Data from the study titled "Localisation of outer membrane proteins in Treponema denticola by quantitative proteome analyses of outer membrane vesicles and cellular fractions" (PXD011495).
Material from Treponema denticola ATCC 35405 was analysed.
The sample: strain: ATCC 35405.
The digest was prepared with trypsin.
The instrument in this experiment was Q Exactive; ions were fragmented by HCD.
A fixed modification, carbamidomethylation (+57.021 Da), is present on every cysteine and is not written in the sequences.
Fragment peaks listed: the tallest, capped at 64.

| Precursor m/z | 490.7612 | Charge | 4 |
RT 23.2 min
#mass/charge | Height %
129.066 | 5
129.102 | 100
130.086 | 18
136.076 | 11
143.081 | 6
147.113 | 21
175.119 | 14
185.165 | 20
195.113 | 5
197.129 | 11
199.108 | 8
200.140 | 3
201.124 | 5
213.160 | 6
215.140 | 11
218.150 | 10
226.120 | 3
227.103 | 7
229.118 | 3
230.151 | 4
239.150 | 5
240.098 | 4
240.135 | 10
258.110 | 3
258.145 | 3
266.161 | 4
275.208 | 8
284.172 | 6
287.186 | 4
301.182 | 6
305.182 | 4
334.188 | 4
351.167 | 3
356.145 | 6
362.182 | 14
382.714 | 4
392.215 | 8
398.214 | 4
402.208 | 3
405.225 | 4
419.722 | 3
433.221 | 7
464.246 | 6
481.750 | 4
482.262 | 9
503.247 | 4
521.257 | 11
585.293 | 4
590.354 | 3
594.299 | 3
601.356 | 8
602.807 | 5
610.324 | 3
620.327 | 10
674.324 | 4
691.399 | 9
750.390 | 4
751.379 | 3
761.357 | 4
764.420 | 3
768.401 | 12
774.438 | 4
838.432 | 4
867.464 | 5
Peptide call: ELKEQKPEETKVESSAK
Match probability: 85%
Alternatives: something unlisted - 15%
Mods: none
Molecular formula: C83H142N22O32
Error: -0.2 ppm
Intensity explained: 47%
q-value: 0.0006
Precursor neutral mass: 1959.016 Da
Order not shown by the fragments: E1-K6, P7-K11
Identified fragments: 129.102 is y1-H2O; 130.086 is y1-NH3; 147.113 is y1; 200.140 is y2-H2O; 201.124 is y2-NH3; 215.140 is a2; 218.150 is y2; 305.182 is y3; 356.145 is internal-PEE; 392.215 is y4; 402.208 is y11³⁺; 482.262 is b4-H2O; 503.247 is y5-H2O; 521.257 is y5; 585.293 is internal-PEETK; 594.299 is y11-NH3²⁺; 602.807 is y11²⁺; 610.324 is b5-H2O; 620.327 is y6